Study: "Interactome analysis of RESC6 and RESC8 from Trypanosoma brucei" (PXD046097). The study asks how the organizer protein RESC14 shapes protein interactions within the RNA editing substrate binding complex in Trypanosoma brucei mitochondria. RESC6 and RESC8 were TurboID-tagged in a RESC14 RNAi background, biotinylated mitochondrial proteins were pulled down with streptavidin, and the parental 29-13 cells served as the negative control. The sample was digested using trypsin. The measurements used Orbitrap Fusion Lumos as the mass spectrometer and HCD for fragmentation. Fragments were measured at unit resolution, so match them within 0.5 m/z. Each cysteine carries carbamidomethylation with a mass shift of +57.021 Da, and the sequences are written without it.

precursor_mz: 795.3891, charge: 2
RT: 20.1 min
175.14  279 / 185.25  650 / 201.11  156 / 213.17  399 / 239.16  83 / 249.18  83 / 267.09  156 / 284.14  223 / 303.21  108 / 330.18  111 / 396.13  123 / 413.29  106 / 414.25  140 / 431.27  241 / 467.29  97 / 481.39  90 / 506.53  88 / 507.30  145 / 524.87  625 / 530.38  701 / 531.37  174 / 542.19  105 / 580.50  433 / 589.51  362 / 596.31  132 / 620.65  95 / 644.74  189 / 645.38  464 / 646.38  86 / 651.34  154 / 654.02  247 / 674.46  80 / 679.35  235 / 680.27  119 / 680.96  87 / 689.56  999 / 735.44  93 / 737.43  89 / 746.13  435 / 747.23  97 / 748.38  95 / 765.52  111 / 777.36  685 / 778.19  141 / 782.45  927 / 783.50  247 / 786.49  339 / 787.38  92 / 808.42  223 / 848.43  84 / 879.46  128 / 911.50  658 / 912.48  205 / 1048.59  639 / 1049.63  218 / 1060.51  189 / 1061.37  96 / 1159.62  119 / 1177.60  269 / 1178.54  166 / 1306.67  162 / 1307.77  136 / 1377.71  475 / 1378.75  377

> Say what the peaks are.
175.14: y_1 | 185.25: a_2 | 213.17: b_2 | 284.14: b_3 | 303.21: y_2 | 413.29: b_4 | 414.25: y_3-NH3 | 431.27: y_3 | 524.87: y_8++ | 530.38: y_4 | 531.37: y_4 M+1 | 542.19: b_5 | 580.50: b_10++ or y_9-H2O++ | 589.51: y_9++ | 645.38: y_5 | 646.38: y_5 M+1 | 651.34: a_6 | 654.02: y_10++ | 679.35: b_6 | 680.27: b_6 M+1 | 689.56: y_11++ | 746.13: y_12++ | 782.45: y_6 | 783.50: y_6 M+1 | 786.49: parent-H2O++ | 808.42: b_7 | 911.50: y_7 | 912.48: y_7 M+1 | 1048.59: y_8 | 1049.63: y_8 M+1 | 1060.51: b_9 | 1061.37: b_9 M+1 | 1159.62: b_10 | 1177.60: y_9 | 1178.54: y_9 M+1 | 1306.67: y_10 | 1307.77: y_10 M+1 | 1377.71: y_11 | 1378.75: y_11 M+1

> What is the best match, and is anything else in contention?
VIAEEHEHDVQQR
Reliability: 99%
Other candidates: -